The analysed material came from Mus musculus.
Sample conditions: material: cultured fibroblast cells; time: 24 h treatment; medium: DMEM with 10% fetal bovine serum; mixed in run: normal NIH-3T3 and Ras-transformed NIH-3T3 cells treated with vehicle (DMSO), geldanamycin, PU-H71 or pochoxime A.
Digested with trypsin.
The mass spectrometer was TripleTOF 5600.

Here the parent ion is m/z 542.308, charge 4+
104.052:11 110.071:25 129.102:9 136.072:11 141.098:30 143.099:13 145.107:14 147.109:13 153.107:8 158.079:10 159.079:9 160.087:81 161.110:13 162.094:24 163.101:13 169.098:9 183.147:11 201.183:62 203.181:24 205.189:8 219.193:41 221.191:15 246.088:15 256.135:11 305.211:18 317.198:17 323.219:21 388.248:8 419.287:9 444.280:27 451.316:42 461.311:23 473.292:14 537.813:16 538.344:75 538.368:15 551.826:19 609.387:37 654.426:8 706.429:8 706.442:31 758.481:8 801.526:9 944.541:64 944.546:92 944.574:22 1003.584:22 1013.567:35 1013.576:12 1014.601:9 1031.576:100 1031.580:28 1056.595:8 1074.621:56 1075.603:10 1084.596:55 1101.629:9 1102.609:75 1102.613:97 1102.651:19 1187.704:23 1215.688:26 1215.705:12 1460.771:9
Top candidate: [iTRAQ8plex]-RPISADSAIMNPASK[iTRAQ8plex]
How sure: secure
Modified residues: an iTRAQ 8-plex tag on the N-terminus and an iTRAQ 8-plex tag on K15
Chemical formula: C79[13C]14H160N26[15N]2O28S
Explained intensity: 42%
Backbone bonds with an ion: 10 of 14
Observed mass: 2165.203 Da
Order taken from the database: P2-S4, A5-D6, M10-N11
Peaks accounted for:
104.052 11 M immonium
110.071 25 unknown
129.102 9 unknown
136.072 11 unknown
141.098 30 unknown
143.099 13 unknown
145.107 14 unknown
147.109 13 unknown
153.107 8 unknown
158.079 10 unknown
159.079 9 unknown
160.087 81 unknown
161.110 13 unknown
162.094 24 unknown
163.101 13 unknown
169.098 9 unknown
183.147 11 unknown
201.183 62 unknown
203.181 24 unknown
205.189 8 unknown
219.193 41 unknown
221.191 15 unknown
246.088 15 unknown
256.135 11 unknown
305.211 18 cleaved tag
317.198 17 unknown
323.219 21 unknown
388.248 8 unknown
419.287 9 unknown
444.280 27 unknown
451.316 42 y1+
461.311 23 b1+
473.292 14 unknown
537.813 16 precursor-H2O++++
538.344 75 y2+
538.368 15 unknown
551.826 19 unknown
609.387 37 y3+
654.426 8 b3-NH3+
706.429 8 unknown
706.442 31 y4+
758.481 8 b4+
801.526 9 unknown
944.541 64 unknown
944.546 92 b6+
944.574 22 unknown
1003.584 22 a7+
1013.567 35 b7-H2O+
1013.576 12 unknown
1014.601 9 unknown
1031.576 100 unknown
1031.580 28 b7+
1056.595 8 unknown
1074.621 56 a8+
1075.603 10 unknown
1084.596 55 b8-H2O+
1101.629 9 unknown
1102.609 75 unknown
1102.613 97 b8+
1102.651 19 unknown
1187.704 23 a9+
1215.688 26 unknown
1215.705 12 b9+
1460.771 9 b11+